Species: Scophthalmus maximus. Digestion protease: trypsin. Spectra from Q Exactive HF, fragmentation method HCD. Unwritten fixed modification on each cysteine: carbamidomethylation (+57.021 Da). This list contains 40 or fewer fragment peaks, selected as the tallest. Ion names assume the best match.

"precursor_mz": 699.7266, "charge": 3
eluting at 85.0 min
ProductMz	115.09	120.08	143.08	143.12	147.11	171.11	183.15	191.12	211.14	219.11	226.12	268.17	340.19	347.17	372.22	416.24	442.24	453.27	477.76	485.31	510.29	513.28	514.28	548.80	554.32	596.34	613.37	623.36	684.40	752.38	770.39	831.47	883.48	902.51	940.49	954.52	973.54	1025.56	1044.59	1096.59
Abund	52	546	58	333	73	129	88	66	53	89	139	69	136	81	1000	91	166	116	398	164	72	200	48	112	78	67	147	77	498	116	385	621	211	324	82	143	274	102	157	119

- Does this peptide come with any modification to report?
  No, none to report.

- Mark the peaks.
  372.22 [y3], 831.47 [y7], 120.08 [imm(F)], 684.40 [y6], 143.12 [a2], 902.51 [y8], 973.54 [y9], 485.31 [y4], 1044.59 [y10], 613.37 [y5], 226.12 [int(PQ)], 340.19 [int(PIE)], 171.11 [b2], 453.27 [int(LPIE)], 416.24 [y7(2+)], 219.11 [int(AF)], 183.15 [int(LP-CO)], 940.49 [b9], 347.17 [int(FAQ)], 554.32 [int(PIEIT)], 147.11 [y1], 510.29 [b5], 268.17 [b3], 596.34 [y5-NH3], 191.12 [int(AF-CO)], 143.08 [int(AA)], 211.14 [int(LP)], 115.09 [int(AA-CO)], 514.28 [y10-NH3(2+)]

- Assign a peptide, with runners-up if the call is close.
  1) GLPIEITSEIAAAFAQIPQK [99%]

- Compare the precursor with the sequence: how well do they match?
  The expected m/z is 699.7245, making the error +3.0 ppm.

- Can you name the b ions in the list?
  b2, b3, b5 and b9.